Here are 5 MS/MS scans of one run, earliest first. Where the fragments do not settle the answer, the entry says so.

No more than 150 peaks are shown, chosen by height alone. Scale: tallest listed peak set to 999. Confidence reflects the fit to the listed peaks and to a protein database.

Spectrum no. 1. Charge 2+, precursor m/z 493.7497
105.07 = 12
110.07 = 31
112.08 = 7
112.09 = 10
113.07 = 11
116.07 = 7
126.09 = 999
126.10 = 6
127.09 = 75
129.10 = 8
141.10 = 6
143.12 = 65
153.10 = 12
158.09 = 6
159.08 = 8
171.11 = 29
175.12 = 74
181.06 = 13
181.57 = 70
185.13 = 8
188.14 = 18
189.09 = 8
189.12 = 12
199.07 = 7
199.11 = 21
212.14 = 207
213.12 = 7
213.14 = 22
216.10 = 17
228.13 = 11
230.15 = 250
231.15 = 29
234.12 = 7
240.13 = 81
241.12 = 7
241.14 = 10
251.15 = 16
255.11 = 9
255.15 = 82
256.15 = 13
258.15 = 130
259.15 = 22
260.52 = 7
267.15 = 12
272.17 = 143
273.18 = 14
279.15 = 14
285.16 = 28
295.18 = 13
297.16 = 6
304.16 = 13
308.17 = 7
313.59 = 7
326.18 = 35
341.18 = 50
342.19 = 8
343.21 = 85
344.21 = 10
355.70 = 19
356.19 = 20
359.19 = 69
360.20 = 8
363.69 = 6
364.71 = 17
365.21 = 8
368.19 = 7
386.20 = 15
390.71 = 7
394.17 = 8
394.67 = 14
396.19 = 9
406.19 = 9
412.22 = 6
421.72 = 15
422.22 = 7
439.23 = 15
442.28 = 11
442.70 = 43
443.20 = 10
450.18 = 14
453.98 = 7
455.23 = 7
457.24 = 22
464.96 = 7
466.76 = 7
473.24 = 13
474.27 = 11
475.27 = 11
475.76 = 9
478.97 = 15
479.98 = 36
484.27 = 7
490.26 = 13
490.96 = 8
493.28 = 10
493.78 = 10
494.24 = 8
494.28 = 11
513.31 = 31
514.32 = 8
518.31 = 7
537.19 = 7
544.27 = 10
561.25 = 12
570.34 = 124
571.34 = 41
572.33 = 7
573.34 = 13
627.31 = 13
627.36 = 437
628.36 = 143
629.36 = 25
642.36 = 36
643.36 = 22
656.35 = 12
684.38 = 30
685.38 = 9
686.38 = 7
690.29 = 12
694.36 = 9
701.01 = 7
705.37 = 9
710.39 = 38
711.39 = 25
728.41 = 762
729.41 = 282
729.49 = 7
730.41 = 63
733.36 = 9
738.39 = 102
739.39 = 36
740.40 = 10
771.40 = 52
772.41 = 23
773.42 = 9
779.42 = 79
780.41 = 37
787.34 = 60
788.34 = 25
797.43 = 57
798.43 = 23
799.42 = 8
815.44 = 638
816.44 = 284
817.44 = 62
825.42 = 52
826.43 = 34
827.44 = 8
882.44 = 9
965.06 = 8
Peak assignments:
* 112.09 = immonium R-17
* 126.09 = immonium K(ac)-17
* 127.09 = immonium K(ac)-17 13C
* 143.12 = immonium K(ac)
* 158.09 = y1-17
* 175.12 = y1
* 199.07 = b2-17
* 216.10 = b2
* 255.15 = y2-17
* 256.15 = y2-17 13C
* 272.17 = y2
* 273.18 = y2 13C
* 386.20 = y6(2+)
* 442.28 = y3
* 642.36 = y5
* 643.36 = y5 13C
* 771.40 = y6
* 772.41 = y6 13C
* 882.44 = y7-17
Match: SQEAEK[Acetyl]PR
How sure: 40%
Other contenders: anything else [60%]

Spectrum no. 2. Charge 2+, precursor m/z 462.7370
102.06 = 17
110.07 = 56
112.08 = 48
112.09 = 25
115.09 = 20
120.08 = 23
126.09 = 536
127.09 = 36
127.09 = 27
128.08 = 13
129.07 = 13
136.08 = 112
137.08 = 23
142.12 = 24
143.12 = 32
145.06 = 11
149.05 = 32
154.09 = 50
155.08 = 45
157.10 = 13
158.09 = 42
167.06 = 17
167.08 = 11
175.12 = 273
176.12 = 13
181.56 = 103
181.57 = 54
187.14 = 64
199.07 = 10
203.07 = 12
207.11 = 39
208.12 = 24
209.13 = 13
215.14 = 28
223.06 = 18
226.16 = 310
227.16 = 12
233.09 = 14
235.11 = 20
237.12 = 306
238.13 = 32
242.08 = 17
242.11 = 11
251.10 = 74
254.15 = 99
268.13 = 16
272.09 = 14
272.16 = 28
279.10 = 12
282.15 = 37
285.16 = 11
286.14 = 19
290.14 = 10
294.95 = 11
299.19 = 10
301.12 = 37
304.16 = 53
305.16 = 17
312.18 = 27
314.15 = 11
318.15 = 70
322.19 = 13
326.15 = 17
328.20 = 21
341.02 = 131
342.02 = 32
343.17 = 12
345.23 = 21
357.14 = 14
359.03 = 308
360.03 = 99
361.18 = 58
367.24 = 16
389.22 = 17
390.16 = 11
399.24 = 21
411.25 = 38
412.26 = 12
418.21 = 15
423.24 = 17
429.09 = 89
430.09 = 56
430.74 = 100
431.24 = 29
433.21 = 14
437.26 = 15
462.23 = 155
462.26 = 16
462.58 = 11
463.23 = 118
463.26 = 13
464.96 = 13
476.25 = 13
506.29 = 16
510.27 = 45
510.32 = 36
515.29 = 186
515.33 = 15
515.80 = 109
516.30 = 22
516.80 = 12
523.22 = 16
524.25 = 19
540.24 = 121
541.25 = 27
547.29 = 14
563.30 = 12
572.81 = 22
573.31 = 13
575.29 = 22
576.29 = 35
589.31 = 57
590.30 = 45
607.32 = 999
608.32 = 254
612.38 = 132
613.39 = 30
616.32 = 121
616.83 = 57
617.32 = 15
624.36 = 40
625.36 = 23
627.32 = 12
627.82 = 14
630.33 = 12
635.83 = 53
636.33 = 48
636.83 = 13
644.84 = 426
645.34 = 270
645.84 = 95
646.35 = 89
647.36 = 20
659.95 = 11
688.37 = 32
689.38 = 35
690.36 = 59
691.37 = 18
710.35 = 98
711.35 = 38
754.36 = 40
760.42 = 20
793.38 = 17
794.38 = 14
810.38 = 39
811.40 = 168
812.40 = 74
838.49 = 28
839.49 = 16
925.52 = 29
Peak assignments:
* 112.09 = immonium R-17
* 120.08 = immonium F
* 126.09 = immonium K(ac)-17
* 127.09 = immonium K(ac)-17 13C
* 143.12 = a1
* 158.09 = y1-17
* 175.12 = y1
* 176.12 = y1 13C
* 254.15 = b2-64
* 268.13 = internal PST-18
* 286.14 = internal PST
* 301.12 = b2-17
* 304.16 = y5(2+)
* 305.16 = y2-17
* 318.15 = b2
* 322.19 = y2
* 423.24 = y3
* 430.74 = p-64(2+)
* 431.24 = p-64(2+) 13C
* 510.27 = y4
* 589.31 = y5-18
* 590.30 = y5-17
* 607.32 = y5
* 608.32 = y5 13C
* 690.36 = y6-64
* 691.37 = y6-64 13C
* 754.36 = y6
Match: K[Acetyl]M[Oxidation]PSTFR
How sure: 95%

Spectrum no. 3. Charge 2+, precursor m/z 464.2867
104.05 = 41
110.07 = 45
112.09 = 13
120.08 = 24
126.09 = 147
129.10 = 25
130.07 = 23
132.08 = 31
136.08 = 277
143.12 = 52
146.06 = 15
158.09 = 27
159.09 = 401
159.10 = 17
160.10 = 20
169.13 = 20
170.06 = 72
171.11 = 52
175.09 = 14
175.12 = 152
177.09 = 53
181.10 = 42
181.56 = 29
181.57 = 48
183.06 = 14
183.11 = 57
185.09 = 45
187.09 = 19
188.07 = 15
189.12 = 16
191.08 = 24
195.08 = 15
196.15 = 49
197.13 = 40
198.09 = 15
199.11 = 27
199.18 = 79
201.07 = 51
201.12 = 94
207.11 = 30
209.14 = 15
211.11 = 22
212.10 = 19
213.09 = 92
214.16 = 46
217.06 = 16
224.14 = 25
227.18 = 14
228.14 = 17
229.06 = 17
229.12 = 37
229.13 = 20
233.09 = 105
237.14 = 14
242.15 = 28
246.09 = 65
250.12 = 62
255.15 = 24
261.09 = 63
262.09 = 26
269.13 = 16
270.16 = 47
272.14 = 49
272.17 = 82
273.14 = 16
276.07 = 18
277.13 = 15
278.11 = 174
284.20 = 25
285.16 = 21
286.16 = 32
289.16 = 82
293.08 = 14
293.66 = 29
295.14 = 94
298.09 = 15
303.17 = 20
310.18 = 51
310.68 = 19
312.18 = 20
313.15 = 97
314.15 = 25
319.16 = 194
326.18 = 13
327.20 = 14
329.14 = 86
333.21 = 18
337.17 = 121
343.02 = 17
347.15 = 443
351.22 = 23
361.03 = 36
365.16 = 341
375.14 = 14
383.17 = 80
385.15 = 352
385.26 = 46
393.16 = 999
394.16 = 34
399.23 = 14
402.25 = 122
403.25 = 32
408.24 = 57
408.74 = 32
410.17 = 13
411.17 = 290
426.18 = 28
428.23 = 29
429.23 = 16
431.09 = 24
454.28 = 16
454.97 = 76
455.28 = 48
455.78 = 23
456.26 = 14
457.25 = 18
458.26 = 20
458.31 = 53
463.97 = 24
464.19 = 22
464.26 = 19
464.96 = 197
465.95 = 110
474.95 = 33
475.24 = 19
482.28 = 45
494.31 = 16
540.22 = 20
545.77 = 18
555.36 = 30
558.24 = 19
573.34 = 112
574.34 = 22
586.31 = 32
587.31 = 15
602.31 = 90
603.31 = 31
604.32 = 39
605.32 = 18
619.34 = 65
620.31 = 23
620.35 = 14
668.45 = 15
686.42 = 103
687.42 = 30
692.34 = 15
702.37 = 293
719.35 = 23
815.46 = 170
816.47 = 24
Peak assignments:
* 112.09 = immonium R-17
* 126.09 = immonium K(ac)-17
* 143.12 = immonium K(ac)
* 158.09 = y1-17
* 175.12 = y1
* 214.16 = a2
* 224.14 = b2-18
* 242.15 = b2
* 455.28 = p-18(2+)
* 455.78 = p-18(2+) 13C
* 458.31 = y3
* 573.34 = y4
* 574.34 = y4 13C
* 686.42 = y5
* 687.42 = y5 13C
Match: QIIDLK[Acetyl]R
How sure: 45%
Other contenders: anything else [55%]

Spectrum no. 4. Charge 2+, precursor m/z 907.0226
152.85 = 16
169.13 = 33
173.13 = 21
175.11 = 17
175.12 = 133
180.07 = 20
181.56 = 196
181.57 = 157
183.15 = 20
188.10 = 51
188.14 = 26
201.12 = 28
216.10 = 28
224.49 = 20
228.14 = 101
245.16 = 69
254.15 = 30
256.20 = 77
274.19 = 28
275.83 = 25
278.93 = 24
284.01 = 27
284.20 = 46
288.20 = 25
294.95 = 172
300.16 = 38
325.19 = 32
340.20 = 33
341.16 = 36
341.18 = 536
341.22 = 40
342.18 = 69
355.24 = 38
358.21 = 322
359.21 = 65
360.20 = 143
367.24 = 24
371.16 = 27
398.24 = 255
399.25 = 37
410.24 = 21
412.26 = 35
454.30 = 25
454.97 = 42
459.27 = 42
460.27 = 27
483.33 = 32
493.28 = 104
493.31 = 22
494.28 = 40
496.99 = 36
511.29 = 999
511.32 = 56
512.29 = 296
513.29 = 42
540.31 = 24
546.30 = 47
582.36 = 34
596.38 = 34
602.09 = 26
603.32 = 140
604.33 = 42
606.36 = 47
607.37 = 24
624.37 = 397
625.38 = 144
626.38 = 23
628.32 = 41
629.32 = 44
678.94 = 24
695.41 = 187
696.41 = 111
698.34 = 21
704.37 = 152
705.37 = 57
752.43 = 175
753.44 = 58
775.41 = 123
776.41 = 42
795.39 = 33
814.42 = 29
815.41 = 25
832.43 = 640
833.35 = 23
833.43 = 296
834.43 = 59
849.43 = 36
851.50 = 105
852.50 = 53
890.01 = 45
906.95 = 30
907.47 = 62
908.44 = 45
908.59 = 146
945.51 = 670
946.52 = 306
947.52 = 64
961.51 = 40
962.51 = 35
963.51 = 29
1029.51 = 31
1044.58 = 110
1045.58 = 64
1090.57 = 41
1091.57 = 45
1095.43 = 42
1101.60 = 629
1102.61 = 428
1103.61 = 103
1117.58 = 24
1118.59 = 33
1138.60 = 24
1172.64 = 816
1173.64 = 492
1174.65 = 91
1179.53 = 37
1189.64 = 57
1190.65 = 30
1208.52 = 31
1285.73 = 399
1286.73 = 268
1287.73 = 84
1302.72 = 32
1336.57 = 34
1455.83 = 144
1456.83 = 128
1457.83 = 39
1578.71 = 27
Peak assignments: no ion series assigned
Match: none found

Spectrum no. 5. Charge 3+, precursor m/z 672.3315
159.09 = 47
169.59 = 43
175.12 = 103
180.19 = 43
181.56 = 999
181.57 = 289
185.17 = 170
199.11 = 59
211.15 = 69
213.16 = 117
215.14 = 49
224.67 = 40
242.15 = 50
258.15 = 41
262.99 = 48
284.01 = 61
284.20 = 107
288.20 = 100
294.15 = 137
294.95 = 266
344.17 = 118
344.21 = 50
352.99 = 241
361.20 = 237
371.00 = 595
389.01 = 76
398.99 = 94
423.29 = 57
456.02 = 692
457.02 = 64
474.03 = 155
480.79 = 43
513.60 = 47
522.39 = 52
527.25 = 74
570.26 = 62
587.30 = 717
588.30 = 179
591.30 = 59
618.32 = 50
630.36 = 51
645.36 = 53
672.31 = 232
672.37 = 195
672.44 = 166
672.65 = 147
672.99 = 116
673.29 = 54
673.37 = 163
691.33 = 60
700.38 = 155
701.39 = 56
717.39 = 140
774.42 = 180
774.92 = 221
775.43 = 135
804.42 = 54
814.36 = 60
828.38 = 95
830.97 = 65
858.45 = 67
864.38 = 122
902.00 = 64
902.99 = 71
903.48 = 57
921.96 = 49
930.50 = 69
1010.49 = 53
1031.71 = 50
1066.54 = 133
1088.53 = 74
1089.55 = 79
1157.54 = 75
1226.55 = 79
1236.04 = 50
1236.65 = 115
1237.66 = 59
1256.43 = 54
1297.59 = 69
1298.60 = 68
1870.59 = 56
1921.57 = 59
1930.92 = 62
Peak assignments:
* 159.09 = immonium W
* 175.12 = y1
* 294.15 = y4(2+)
* 344.17 = b2
* 361.20 = y2
* 570.26 = y4-17
* 587.30 = y4
* 588.30 = y4 13C
* 700.38 = y5
* 814.36 = b6
* 858.45 = y7
* 1010.49 = b8-18
* 1088.53 = y9
* 1157.54 = b9
* 1226.55 = b10-18
* 1297.59 = b11-18
* 1298.60 = b11-18 13C
Match: [Acetyl]-MK[Acetyl]FADHLTESAIPEWR
How sure: 95%

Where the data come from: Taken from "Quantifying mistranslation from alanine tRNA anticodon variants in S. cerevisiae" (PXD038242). Sample species: Saccharomyces cerevisiae. The study measures how much alanine is wrongly incorporated into yeast proteins when cells express one of 57 alanine tRNAs with altered anticodons. Each strain carries a single-copy plasmid with one tRNA variant under doxycycline induction, and the proteome is analysed by LC-MS/MS to detect substitutions of the codon-specified amino acid by alanine. Sample conditions: material: cells; medium: medium lacking leucine and uracil. Enzyme: trypsin. Fragmentation was carried out by HCD, with Orbitrap Eclipse as the instrument.